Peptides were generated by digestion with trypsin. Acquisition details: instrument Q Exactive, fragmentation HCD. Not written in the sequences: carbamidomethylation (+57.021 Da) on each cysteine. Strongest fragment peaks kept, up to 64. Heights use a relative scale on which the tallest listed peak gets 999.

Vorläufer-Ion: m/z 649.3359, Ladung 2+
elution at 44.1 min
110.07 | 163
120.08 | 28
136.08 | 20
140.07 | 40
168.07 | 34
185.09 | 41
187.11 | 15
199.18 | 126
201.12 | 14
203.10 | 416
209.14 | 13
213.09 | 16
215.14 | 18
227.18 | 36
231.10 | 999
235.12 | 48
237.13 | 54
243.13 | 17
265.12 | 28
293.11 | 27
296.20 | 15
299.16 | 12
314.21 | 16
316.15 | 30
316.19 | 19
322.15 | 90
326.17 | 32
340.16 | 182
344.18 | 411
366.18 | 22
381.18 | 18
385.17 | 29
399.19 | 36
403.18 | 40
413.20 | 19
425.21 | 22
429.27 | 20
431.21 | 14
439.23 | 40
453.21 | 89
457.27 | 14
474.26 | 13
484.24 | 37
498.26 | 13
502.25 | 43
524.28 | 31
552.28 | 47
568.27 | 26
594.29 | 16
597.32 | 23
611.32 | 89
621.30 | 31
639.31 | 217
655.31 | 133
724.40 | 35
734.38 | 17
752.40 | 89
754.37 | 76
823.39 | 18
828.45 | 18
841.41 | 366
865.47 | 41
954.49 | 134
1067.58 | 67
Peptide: TELISVSEVHPS
Certainty: 99%
Theoretical neutral mass: 1296.6561 Da; Precursor error: +0.8 ppm; Bonds covered: 9 of 11; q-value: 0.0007; Species: Homo sapiens; Measured neutral mass: 1296.657 Da; Termini: one end was not made by the enzyme; Residues whose order the peaks leave open: T1-E2, P11-S12
Assignments: {"203.10": "y2+", "340.16": "y3+", "439.23": "y4+", "568.27": "y5+", "655.31": "y6+", "754.37": "y7+", "841.41": "y8+", "954.49": "y9+", "1067.58": "y10+", "231.10": "b2+", "344.18": "b3+", "457.27": "b4+", "185.09": "y2-H2O+", "322.15": "y3-H2O+", "823.39": "y8-H2O+", "213.09": "b2-H2O+", "326.17": "b3-H2O+", "316.19": "a3+", "429.27": "a4+", "187.11": "int SV", "199.18": "int LI-CO", "201.12": "int IS", "209.14": "int VH-CO", "215.14": "int EL-CO", "227.18": "int LI", "235.12": "int HP", "237.13": "int VH", "243.13": "int EL", "296.20": "int LIS-H2O", "314.21": "int LIS", "316.15": "int VSE", "366.18": "int EVH", "403.18": "int SVSE", "453.21": "int SEVH", "110.07": "H immonium"}